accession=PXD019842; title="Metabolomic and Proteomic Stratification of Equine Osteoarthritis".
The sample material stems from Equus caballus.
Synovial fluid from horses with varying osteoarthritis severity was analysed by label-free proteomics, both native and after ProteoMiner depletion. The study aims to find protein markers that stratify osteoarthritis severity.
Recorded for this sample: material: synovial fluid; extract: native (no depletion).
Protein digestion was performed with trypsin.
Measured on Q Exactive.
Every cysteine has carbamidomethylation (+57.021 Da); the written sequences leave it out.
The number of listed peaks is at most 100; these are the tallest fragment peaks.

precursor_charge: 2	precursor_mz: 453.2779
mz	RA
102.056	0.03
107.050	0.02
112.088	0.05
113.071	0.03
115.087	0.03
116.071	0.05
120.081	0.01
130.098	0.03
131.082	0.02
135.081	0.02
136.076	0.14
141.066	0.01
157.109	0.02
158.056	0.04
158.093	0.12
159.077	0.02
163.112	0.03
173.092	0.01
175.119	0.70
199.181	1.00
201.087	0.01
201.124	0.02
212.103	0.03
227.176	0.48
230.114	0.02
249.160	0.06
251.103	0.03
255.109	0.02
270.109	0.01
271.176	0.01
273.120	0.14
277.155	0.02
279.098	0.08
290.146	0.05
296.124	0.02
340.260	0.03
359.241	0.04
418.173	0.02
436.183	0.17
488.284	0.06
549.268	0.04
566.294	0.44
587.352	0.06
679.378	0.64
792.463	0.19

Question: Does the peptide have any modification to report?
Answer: None to report.

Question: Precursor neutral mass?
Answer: Neutral mass = 2 × (m/z − 1.00728) = 904.541 Da.

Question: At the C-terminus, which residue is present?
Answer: Arginine (R)

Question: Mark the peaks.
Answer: 175.119 [y(1) +R]; 290.146 [y(2) +D]; 566.294 [y(4) +IY]; 679.378 [y(5) +I]; 792.463 [y(6) +L]; 227.176 [b(2) +IL]; 340.260 [b(3) +I]; 157.109 [y(1)-18]; 158.093 [y(1)-17]; 273.120 [y(2)-17]; 436.183 [y(3)-17]; 549.268 [y(4)-17]; 199.181 [a(2)]; 249.160 [internal IY-28]; 251.103 [internal YD-28]; 277.155 [internal IY]; 279.098 [internal YD]; 112.088 [imm(R-17)]; 136.076 [imm(Y)]

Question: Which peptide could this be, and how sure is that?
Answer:
  ILIIYDR (high, 98%)

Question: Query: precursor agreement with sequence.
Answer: Calculated m/z 453.2764 implies an error of +3.4 ppm.

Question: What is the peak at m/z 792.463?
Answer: It is y(6) at m/z 792.463: the last 6 residues (LIIYDR), charge 1+.